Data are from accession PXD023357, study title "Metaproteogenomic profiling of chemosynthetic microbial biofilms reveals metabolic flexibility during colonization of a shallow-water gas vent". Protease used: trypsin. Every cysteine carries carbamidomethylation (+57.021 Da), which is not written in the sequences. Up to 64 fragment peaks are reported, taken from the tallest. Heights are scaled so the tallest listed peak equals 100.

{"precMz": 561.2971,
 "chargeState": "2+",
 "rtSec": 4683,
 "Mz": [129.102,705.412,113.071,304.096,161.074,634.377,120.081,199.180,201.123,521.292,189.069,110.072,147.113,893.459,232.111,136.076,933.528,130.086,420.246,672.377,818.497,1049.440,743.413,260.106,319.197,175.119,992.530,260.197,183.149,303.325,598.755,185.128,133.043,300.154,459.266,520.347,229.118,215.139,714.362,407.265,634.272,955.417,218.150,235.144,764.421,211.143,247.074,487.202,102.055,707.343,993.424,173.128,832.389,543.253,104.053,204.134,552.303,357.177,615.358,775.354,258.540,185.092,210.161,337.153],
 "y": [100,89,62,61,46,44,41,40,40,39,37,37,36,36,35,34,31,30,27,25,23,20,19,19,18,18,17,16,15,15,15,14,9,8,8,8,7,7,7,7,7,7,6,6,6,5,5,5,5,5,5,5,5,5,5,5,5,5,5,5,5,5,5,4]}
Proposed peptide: GMDIAITTTAK (99%)
Chemical formula: C47H84N12O17S
Theoretical neutral mass: 1120.5798 Da
Cleavages seen: 9 of 10
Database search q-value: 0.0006
Order not fixed by the main ion series: G1-M2
Peak labels: 147.113 y1; 218.150 y2; 319.197 y3; 420.246 y4; 521.292 y5; 634.377 y6; 705.412 y7; 818.497 y8; 933.528 y9; 189.069 b2; 304.096 b3; 129.102 y1-H2O; 130.086 y1-NH3; 201.123 y2-NH3; 161.074 a2; 185.128 int. IA; 215.139 int. IT; 229.118 int. DI; 247.074 int. MD; 300.154 int. DIA; 104.053 imm. M